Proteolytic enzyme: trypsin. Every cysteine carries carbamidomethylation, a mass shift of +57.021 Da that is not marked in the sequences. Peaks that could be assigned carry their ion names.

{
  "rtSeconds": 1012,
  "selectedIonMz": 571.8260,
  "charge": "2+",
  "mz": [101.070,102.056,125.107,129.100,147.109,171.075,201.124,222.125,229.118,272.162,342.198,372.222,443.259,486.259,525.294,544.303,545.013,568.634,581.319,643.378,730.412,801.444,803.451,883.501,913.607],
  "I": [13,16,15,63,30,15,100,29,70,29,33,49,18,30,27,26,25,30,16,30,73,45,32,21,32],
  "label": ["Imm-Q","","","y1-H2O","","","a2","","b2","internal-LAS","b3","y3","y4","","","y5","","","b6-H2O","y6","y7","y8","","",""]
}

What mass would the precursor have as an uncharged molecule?
1141.637 Da, i.e. (m/z − 1.00728) × 2.

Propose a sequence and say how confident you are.
DLLASVTAPQK - firm

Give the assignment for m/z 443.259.
The annotation at m/z 443.259 is y4, which stands for the last 4 residues (APQK), charge 1+.